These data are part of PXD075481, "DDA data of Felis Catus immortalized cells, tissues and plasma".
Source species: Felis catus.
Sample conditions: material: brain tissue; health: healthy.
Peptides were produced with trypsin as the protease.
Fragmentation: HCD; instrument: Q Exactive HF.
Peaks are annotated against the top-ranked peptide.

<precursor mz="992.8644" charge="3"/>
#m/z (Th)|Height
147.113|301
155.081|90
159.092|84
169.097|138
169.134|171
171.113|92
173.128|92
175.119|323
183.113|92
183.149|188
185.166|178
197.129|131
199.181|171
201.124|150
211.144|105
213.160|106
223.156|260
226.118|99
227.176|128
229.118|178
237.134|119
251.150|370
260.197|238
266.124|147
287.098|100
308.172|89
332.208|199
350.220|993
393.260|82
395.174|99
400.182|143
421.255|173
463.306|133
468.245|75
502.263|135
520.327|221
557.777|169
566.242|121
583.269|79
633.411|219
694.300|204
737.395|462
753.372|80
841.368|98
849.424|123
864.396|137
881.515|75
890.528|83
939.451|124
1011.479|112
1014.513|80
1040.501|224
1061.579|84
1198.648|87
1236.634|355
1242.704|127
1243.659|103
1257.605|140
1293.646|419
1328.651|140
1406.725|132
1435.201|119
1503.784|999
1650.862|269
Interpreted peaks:
155.081: int(GP)
169.097: int(PA)
169.134: int(PV-CO)
171.113: int(LG)
173.128: int(VT-CO)
175.119: y1
183.113: int(VT-H2O)
183.149: int(LP-CO)
185.166: a2
197.129: int(PV)
201.124: int(VT)
211.144: int(LP)
213.160: b2
223.156: int(HL-CO)
237.134: int(VH)
251.150: int(HL)
266.124: int(HQ)
308.172: int(HLG)
332.208: b3-H2O
350.220: b3
421.255: int(HLGL)
463.306: b4
520.327: b5
566.242: int(PAMEH)
633.411: b6
694.300: int(PAMEHQ)
737.395: y6
939.451: y8
1014.513: y18-NH3^2
1040.501: y9
1061.579: b10
1198.648: b11
1236.634: y11
1293.646: y12
1406.725: y13
1503.784: y14
1650.862: y15
Candidate peptides:
1. LVHLGLPAMEHQFPLGPVTSDTQGLYR (99%)
PTMs: none | Elemental formula: C135H210N36O38S | Share of listed intensity explained: 71% | Neutral mass: 2975.571 Da | Stretches of unproven order: L1-V2, P7-E10, P17-V18, S20-D21, T22-Y26